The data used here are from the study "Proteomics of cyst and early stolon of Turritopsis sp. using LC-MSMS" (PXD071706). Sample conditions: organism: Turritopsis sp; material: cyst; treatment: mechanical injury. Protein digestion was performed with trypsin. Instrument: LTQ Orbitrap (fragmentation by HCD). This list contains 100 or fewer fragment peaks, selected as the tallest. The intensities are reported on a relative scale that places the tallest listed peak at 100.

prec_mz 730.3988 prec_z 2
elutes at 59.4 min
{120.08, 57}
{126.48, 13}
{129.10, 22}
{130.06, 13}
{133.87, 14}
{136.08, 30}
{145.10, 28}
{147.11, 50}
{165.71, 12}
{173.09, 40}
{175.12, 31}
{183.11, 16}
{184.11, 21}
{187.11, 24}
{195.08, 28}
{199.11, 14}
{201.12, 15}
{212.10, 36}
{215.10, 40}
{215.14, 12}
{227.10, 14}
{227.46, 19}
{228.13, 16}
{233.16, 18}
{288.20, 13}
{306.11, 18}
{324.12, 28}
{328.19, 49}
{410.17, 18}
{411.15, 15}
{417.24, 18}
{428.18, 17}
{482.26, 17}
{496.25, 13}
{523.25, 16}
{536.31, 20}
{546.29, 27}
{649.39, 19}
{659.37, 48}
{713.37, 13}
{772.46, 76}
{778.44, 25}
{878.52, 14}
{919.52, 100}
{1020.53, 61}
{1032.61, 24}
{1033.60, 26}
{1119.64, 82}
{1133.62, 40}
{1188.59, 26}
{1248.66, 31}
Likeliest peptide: NPESLFLLEELR
Confidence: likely
Lower-ranked matches: NPESLFLLEEIR, long shot
Measured neutral mass: 1458.783 Da
Ion assignments (best match):
* 120.08 = imm(F)
* 175.12 = y(1)+
* 183.11 = internal SL-H2O
* 184.11 = a(2)+
* 195.08 = b(2)-NH3+
* 199.11 = internal PE-CO
* 201.12 = internal SL
* 212.10 = b(2)+
* 227.10 = internal PE
* 288.20 = y(2)+
* 324.12 = b(3)-NH3+
* 410.17 = b(4)-H2O+
* 411.15 = b(4)-NH3+
* 417.24 = y(3)+
* 428.18 = b(4)+
* 523.25 = b(5)-H2O+
* 546.29 = y(4)+
* 659.37 = y(5)+
* 772.46 = y(6)+
* 919.52 = y(7)+
* 1032.61 = y(8)+
* 1119.64 = y(9)+
* 1248.66 = y(10)+
Another precursor seems to contribute: VDLLNQEIEFLK (2+, m/z 730.91): y(1)+ 147.11, b(2)+ 215.10, b(3)+ 328.19, y(4)+ 536.31, y(5)+ 649.39, y(6)+ 778.44, y(8)+ 1020.53, y(9)+ 1133.62